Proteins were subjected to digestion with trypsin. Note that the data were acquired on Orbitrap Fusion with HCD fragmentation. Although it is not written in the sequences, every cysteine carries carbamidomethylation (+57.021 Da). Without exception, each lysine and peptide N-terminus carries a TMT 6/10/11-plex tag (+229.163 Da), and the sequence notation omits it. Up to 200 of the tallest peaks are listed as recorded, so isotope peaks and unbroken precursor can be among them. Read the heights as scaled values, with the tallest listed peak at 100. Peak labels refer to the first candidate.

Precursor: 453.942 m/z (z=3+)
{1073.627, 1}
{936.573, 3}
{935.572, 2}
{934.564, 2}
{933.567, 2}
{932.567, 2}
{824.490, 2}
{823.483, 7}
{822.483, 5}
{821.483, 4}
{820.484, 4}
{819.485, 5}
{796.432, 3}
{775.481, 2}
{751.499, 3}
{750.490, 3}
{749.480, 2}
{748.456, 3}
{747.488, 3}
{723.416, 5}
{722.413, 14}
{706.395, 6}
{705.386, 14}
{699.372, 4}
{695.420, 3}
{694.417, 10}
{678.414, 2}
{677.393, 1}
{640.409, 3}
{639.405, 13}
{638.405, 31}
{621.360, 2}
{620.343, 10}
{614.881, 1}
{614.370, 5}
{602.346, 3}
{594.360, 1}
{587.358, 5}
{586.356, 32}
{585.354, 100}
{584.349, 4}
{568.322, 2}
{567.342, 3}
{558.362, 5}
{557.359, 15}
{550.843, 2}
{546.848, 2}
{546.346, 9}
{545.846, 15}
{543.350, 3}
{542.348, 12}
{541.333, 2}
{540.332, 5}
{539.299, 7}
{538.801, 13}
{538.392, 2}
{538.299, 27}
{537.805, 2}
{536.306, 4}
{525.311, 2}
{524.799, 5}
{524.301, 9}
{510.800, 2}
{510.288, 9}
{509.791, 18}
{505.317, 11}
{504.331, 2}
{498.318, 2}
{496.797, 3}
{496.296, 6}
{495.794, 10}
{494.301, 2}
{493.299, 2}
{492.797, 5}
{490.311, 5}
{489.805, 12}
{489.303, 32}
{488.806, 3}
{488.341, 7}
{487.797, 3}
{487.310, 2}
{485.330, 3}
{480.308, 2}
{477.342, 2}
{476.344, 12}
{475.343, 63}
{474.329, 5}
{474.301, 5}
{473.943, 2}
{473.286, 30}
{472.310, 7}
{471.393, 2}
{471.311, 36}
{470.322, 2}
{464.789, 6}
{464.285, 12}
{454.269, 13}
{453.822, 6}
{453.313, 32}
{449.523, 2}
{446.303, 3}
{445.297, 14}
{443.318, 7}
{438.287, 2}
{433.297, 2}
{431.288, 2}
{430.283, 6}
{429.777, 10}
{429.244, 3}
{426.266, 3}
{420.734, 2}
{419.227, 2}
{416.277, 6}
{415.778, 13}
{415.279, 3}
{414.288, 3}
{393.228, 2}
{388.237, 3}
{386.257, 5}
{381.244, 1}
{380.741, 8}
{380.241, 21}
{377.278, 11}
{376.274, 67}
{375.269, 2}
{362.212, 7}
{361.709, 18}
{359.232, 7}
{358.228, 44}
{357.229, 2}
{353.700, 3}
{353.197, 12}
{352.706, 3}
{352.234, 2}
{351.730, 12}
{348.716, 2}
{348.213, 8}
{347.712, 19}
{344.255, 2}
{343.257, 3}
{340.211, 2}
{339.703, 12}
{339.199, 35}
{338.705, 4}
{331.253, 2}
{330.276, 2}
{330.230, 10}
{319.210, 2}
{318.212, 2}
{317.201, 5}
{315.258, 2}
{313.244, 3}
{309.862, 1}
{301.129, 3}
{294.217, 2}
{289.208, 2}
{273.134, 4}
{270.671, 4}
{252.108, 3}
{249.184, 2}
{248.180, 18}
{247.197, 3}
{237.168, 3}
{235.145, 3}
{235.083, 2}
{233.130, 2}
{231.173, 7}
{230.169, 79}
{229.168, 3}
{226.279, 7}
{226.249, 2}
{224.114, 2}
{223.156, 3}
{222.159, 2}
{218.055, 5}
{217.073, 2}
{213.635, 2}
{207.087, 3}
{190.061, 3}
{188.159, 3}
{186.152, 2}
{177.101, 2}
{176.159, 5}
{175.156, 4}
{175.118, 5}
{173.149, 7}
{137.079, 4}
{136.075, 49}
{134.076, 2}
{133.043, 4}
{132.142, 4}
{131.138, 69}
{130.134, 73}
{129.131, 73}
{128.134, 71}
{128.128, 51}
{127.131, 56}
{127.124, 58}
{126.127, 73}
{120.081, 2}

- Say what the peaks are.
  126.127: reporter
127.124: reporter
127.131: reporter
128.128: reporter
128.134: reporter
129.131: reporter
130.134: reporter
131.138: reporter
132.142: reporter isotope
136.075: Imm-Y
137.079: Imm-Y isotope
224.114: int(NH-CO)
230.169: whole tag
231.173: whole tag isotope
252.108: int(NH)
273.134: int(HY-CO)
301.129: int(HY)
330.230: a1
352.706: b4-H2O++
353.197: b4-NH3++
353.700: b4-NH3++ isotope
358.228: b1
359.232: b1 isotope
361.709: b4++
362.212: b4++ isotope
376.274: y1
377.278: y1 isotope
388.237: y4++
443.318: a2
471.311: b2
472.310: b2 isotope
475.343: y2
476.344: y2 isotope
557.359: a3
558.362: a3 isotope
567.342: b3-H2O
568.322: b3-NH3
585.354: b3
586.356: b3 isotope
587.358: b3 2nd isotope
638.405: y3
639.405: y3 isotope
640.409: y3 2nd isotope
694.417: a4
695.420: a4 isotope
705.386: b4-NH3
706.395: b4-NH3 isotope
722.413: b4
723.416: b4 isotope

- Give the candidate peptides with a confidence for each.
  QLNHYVK - 0.99

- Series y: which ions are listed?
  y1, y2, y3 and y4.

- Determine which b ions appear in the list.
  b1, b2, b3 and b4.